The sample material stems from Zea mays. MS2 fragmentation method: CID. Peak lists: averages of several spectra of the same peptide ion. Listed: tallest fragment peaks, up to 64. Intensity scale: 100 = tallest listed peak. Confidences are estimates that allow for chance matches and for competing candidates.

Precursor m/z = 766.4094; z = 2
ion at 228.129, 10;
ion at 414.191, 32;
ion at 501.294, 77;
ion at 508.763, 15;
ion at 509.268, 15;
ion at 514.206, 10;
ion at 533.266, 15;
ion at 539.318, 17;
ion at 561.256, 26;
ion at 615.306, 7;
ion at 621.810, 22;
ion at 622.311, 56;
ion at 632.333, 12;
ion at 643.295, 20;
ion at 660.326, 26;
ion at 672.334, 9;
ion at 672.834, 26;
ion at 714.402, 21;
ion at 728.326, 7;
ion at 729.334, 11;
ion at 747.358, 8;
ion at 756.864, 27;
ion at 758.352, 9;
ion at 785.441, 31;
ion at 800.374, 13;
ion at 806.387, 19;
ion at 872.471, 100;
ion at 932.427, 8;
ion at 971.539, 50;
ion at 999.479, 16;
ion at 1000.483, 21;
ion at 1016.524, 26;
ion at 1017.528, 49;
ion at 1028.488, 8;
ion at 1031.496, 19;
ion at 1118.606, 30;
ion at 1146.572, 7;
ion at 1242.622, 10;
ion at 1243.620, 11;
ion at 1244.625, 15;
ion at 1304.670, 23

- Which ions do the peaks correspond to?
  228.13 (b2+) | 414.19 (b4+) | 501.29 (y5+) | 533.27 (a5+) | 561.26 (b5+) | 632.33 (a6+) | 643.30 (b6-NH3+) | 660.33 (b6+) | 714.40 (y7+) | 729.33 (b7-H2O+) | 747.36 (b7+) | 785.44 (y8+) | 800.37 (b8-H2O+) | 872.47 (y9+) | 932.43 (b9+) | 971.54 (y10+) | 1031.50 (b10+) | 1118.61 (y11+) | 1304.67 (y13+)

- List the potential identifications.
  NLGEFVSANVPTVGK
P(correct): 0.99

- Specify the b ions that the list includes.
  b2, b4, b5, b6, b7, b9 and b10.

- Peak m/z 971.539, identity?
  The signal at m/z 971.539 corresponds to y10+, namely the last 10 residues (VSANVPTVGK), charge 1+.